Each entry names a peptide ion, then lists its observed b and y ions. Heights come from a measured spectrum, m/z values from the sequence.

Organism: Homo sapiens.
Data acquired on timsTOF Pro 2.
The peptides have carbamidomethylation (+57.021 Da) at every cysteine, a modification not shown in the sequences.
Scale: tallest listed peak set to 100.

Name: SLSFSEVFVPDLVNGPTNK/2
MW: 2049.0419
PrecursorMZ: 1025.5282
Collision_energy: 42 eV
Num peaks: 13
516.278 100 y5
522.256 57 b5
630.321 53 y6
651.298 14 b6
750.367 51 b7
897.435 53 b8
996.504 15 b9
1054.553 76 y10
1153.621 59 y11
1300.690 51 y12
1321.667 29 b12
1399.758 41 y13
1591.800 44 b15

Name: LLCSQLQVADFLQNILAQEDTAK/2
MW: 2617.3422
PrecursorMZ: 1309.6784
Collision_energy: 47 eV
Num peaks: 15
434.225 69 y4
563.267 14 y5
602.297 100 b5
691.326 36 y6
715.381 32 b6
762.363 26 y7
843.439 45 b7
875.447 46 y8
942.508 33 b8
988.531 29 y9
1013.545 25 b9
1102.574 32 y10
1128.572 25 b10
1230.632 42 y11
1275.640 24 b11

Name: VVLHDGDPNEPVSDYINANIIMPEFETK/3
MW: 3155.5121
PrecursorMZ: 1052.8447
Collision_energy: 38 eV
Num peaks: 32
377.203 66 y3
524.271 40 y4
564.314 35 b5
587.280 100 b11^2
621.336 36 b6
636.815 65 b12^2
680.331 69 b13^2
703.853 39 y12^2
736.362 47 b7
737.844 90 b14^2
750.367 72 y6
819.376 62 b15^2
841.927 63 y14^2
875.918 15 b16^2
881.407 78 y7
932.939 38 b17^2
947.458 28 b9
968.458 52 b18^2
994.491 53 y8
1025.479 39 b19^2
1041.017 76 y18^2
1076.501 22 b10
1082.021 42 b20^2
1107.575 44 y9
1138.563 76 b21^2
1204.083 79 b22^2
1221.618 8 y10
1272.622 35 b12
1406.698 9 y12
1474.681 34 b14
1519.782 16 y13
1637.744 39 b15

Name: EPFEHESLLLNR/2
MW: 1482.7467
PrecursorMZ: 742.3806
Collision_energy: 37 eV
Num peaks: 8
289.162 92 y2
628.414 100 y5
640.273 54 b5
715.446 95 y6
844.489 86 y7
969.431 77 b8
981.548 91 y8
1110.590 63 y9

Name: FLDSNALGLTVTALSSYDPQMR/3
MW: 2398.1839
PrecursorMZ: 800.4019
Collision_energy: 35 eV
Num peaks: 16
463.219 26 b4
531.271 100 y4
646.298 72 y5
648.299 21 b6
761.383 64 b7
809.361 43 y6
818.404 33 b8
876.453 41 y16^2
896.393 21 y7
983.425 49 y8
1032.536 67 b10
1096.509 68 y9
1131.604 23 b11
1167.546 36 y10
1268.594 28 y11
1367.662 56 y12

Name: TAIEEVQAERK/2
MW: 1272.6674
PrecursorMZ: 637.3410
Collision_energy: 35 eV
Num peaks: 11
303.214 16 y2
415.219 55 b4
432.257 15 y3
544.261 36 b5
631.352 12 y5
730.421 42 y6
771.388 37 b7
842.425 42 b8
859.463 48 y7
988.506 100 y8
1101.590 20 y9

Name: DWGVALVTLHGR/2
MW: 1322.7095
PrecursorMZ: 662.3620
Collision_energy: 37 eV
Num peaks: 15
232.140 47 y2
302.114 38 b2
359.135 79 b3
369.199 28 y3
458.203 27 b4
482.283 24 y4
529.241 62 b5
583.331 82 y5
642.325 54 b6
682.399 94 y6
741.393 24 b7
795.484 37 y7
866.521 100 y8
965.589 21 y9
1022.611 49 y10

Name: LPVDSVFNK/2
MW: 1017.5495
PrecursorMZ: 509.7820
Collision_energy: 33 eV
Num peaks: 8
261.156 100 y2
408.224 21 y3
512.271 50 b5
594.325 41 y5
709.352 69 y6
758.408 26 b7
808.420 44 y7
905.473 82 y8

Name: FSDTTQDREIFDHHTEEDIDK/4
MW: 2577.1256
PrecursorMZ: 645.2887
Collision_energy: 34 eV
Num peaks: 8
262.140 56 y2
375.224 60 y3
451.182 23 b4
490.251 48 y4
493.725 69 y8^2
540.733 100 b9^2
562.254 58 y9^2
849.384 60 y7